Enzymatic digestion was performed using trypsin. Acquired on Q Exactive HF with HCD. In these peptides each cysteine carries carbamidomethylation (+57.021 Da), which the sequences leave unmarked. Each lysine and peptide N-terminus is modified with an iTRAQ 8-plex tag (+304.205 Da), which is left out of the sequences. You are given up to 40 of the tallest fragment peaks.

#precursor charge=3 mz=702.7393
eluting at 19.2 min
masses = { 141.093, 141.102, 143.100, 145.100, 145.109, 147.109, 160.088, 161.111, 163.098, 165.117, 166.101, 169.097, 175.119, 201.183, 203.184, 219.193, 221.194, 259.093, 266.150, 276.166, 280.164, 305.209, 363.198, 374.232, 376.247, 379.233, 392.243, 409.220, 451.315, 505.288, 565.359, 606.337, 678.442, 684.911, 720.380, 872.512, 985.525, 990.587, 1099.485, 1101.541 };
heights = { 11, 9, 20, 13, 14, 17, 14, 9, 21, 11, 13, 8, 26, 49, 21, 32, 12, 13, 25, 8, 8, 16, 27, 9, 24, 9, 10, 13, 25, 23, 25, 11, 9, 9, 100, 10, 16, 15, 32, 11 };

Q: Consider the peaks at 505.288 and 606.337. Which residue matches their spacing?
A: Spacing 101.049 -> threonine (T), residue mass 101.048.

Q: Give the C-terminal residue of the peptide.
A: K (lysine).

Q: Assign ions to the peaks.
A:
| m/z | ion |
|---|---|
| 451.315 | y1 +K |
| 565.359 | y2 +N |
| 678.442 | y3 +I |
| 376.247 | b1 +A |
| 505.288 | b2 +E |
| 606.337 | b3 +T |
| 720.380 | b4 +N |
| 985.525 | b7 +PPA |
| 990.587 | y6-H2O |
| 684.911 | y10-H2O^2 |
| 266.150 | int PPA |
| 379.233 | int PPAI |
| 305.209 | whole tag |

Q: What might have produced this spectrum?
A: AETNPPAITQTINK
Probability: 0.99

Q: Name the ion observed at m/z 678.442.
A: The ion y3 gives the peak at m/z 678.442; it corresponds to the last 3 residues (INK), charge 1+.